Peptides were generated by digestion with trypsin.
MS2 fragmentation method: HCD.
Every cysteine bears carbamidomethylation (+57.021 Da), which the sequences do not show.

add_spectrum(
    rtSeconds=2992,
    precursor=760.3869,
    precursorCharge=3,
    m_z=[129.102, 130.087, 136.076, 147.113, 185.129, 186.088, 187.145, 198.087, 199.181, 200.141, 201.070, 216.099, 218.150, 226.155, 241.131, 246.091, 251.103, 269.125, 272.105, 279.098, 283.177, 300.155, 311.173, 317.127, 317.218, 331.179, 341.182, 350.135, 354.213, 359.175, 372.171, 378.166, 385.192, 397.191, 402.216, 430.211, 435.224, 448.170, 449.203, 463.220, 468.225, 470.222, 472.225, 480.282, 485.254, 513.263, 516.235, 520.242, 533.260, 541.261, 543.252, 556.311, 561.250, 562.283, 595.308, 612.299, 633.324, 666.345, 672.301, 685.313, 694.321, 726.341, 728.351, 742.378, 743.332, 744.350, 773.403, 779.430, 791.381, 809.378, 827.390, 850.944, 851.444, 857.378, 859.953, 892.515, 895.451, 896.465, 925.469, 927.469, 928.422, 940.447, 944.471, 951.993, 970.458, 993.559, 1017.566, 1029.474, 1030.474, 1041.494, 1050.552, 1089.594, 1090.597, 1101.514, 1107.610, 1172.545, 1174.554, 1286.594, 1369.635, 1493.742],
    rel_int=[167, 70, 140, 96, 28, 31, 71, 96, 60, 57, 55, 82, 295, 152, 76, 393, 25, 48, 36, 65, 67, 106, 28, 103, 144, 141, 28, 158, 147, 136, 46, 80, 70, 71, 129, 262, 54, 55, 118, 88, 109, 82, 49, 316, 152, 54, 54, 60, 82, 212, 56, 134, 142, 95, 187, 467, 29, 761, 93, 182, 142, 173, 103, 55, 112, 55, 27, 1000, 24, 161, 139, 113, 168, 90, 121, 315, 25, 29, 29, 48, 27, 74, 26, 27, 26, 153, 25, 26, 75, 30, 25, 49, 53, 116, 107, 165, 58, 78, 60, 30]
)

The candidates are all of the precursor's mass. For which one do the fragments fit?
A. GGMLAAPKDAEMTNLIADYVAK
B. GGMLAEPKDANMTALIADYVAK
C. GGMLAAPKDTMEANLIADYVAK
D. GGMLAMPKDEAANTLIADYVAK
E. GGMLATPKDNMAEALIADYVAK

Option D.

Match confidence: 0.99
Peak annotations: y(1)-H2O 129.102; y(1)-NH3 130.087; imm Y 136.076; y(1) 147.113; int LA 185.129; int AN 186.088; int NT-H2O 198.087; y(2)-H2O 200.141; int NT 216.099; y(2) 218.150; int PK 226.155; b(3) 246.091; int DY-CO 251.103; int DY 279.098; int IAD 300.155; y(3) 317.218; a(4) 331.179; int PKD 341.182; int ADY 350.135; b(4) 359.175; int DYV 378.166; b(8)-NH3++ 385.192; a(5) 402.216; b(5) 430.211; int ADYV 449.203; int IADY 463.220; int PKDE 470.222; int MPKD 472.225; y(4) 480.282; a(6) 533.260; int PKDEA 541.261; b(6) 561.250; y(5) 595.308; int PKDEAA 612.299; y(6) 666.345; b(14)-H2O++ 685.313; b(14)++ 694.321; y(7) 779.430; y(16)-H2O++ 850.944; y(16)-NH3++ 851.444; y(16)++ 859.953; y(8) 892.515; y(17)++ 925.469; y(18)-H2O++ 951.993; y(9) 993.559; b(10) 1030.474; y(10)-H2O 1089.594; y(10)-H2O isotope 1090.597; b(11) 1101.514; y(10) 1107.610; b(12) 1172.545; b(13) 1286.594; b(14)-H2O 1369.635; y(14) 1493.742